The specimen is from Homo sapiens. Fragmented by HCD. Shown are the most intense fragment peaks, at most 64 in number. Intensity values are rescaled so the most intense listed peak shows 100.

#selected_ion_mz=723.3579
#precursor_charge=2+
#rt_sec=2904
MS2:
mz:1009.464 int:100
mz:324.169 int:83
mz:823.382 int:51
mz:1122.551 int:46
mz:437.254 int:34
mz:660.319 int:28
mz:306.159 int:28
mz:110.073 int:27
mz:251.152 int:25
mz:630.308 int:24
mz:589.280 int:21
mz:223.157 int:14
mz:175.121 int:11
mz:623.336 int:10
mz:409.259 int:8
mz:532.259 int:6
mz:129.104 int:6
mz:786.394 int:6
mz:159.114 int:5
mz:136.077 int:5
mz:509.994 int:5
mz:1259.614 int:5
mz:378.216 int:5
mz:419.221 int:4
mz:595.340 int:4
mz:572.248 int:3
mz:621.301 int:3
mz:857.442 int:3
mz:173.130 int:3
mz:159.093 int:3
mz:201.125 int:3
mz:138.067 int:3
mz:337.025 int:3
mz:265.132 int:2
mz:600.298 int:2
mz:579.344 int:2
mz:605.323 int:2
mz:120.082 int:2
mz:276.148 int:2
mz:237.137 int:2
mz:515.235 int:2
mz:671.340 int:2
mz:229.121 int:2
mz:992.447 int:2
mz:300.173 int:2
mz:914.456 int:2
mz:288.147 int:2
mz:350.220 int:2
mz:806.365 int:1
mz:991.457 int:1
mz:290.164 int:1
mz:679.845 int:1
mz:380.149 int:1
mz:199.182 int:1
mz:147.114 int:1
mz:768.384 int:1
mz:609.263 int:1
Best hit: SVHLWYAGPMER
ID confidence: secure, 99%
Modifications: none; Molecular formula: C66H96N18O17S; Theoretical neutral mass: 1444.6922 Da; Error: +6.3 ppm; From protein: Proto-oncogene vav (VAV1, P15498); Position in protein: 667-678; Order taken from the database: P9-E11
What each peak is: 175.121 y1, 532.259 y4, 589.280 y5, 660.319 y6, 823.382 y7, 1009.464 y8, 1122.551 y9, 1259.614 y10, 630.308 y10^2, 679.845 y11^2, 324.169 b3, 437.254 b4, 623.336 b5, 786.394 b6, 857.442 b7, 914.456 b8, 515.235 y4-NH3, 572.248 y5-NH3, 991.457 y8-H2O, 992.447 y8-NH3, 621.301 y10-H2O^2, 306.159 b3-H2O, 605.323 b5-H2O, 768.384 b6-H2O, 159.114 a2, 409.259 a4, 595.340 a5, 223.157 internal HL-CO, 237.137 internal VH, 251.152 internal HL, 300.173 internal LW, 350.220 internal VHL, 600.298 internal HLWY, 110.073 immonium H, 136.077 immonium Y, 159.093 immonium W